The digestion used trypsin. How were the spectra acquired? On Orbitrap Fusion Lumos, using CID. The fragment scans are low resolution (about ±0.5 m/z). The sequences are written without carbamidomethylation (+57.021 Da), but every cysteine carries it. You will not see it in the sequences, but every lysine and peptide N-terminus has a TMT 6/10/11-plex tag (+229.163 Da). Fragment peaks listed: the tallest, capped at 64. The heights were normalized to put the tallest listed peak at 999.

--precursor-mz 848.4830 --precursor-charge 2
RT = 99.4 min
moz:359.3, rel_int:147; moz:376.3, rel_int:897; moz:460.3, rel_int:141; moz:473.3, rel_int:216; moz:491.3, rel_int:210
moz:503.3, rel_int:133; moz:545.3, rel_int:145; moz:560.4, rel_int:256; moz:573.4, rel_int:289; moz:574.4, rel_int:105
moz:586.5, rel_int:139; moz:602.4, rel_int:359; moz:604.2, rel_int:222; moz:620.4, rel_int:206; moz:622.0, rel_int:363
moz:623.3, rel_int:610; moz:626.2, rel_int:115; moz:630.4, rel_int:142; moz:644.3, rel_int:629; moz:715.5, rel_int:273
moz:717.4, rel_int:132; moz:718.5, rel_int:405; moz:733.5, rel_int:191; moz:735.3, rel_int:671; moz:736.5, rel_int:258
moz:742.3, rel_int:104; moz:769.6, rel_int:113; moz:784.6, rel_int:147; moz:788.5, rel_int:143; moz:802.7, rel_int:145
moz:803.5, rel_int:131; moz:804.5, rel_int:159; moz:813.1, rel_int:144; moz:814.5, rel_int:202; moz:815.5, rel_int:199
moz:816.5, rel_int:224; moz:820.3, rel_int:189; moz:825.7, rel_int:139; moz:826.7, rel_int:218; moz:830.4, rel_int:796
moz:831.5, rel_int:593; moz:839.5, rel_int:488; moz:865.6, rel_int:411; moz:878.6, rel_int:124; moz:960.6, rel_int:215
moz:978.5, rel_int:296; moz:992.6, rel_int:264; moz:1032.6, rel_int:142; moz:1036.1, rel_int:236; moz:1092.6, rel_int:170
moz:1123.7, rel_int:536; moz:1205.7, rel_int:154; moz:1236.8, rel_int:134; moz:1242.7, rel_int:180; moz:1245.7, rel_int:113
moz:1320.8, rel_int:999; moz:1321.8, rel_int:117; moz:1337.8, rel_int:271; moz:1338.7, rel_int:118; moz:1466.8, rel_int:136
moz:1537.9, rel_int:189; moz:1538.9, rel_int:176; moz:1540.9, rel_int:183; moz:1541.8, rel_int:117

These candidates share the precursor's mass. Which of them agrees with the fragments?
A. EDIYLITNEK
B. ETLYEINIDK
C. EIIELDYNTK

B. A count of matched b and y ions gives 5 for A, 18 for B and 5 for C.

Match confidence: near certain, 99%
Identified fragments:
| m/z | ion |
|---|---|
| 376.3 | y1 |
| 491.3 | y2 |
| 718.5 | y4 |
| 1123.7 | y7 |
| 1236.8 | y8 |
| 1337.8 | y9 |
| 359.3 | b1 |
| 460.3 | b2 |
| 573.4 | b3 |
| 736.5 | b4 |
| 865.6 | b5 |
| 978.5 | b6 |
| 1092.6 | b7 |
| 1205.7 | b8 |
| 1320.8 | b9 |
| 473.3 | y2-H2O |
| 814.5 | y5-NH3 |
| 545.3 | a3 |
| 960.6 | y6 or b6-H2O |
| 839.5 | prec-H2O++ |
| 574.4 | b3 13C |
| 1321.8 | b9 13C |
| 1338.7 | y9 13C |